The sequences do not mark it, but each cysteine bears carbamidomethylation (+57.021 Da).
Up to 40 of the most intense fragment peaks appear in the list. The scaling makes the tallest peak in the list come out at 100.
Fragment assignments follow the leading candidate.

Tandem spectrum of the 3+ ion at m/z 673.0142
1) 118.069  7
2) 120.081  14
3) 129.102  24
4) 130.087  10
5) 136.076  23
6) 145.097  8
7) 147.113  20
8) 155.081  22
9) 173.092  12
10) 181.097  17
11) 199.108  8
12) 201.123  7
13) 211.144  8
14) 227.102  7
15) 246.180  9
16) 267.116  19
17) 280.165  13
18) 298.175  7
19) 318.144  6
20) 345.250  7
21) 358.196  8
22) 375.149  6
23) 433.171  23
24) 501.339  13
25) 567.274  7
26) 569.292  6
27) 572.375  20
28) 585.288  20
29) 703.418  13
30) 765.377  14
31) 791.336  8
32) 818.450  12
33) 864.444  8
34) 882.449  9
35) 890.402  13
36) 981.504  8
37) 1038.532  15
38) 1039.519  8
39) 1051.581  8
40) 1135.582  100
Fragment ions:
y1+ +K 147.113
y2+ +V 246.180
y3+ +V 345.250
y5+ +GV 501.339
y6+ +A 572.375
y7+ +M 703.418
y8+ +D 818.450
y9+ +Y 981.504
y10+ +G 1038.532
y11+ +P 1135.582
b2+ +AT 173.092
b4+ +DS 375.149
b6+ +PL 585.288
b9+ +PTV 882.449
y1-H2O+ 129.102
y1-NH3+ 130.087
b2-H2O+ 155.081
b6-H2O+ 567.274
b8-H2O+ 765.377
b9-H2O+ 864.444
a2+ 145.097
int PT-H2O 181.097
int PT 199.108
int TV 201.123
int PL 211.144
int SPL-H2O 280.165
int SPL 298.175
int PGY 318.144
int PGYD 433.171
imm. Y 136.076
Peptide matches:
  ATDSPLPTVPGYDMAGVVVK: 99%
Calculated mass: 2016.0238 Da
Mass error: -1.5 ppm
Bonds covered: 13 of 19
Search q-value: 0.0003
Taxon: Brachypodium distachyon

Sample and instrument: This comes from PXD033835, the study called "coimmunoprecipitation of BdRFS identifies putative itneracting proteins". Sample organism: Brachypodium distachyon. Conditions of this sample: material: leaf; health: healthy; extract: co-immunoprecipitation eluate, in-gel trypsin digest. The peptides result from digestion with trypsin. Data acquired on Q Exactive HF. Fragment peaks have been charge-reduced to 1+ wherever their charge could be determined.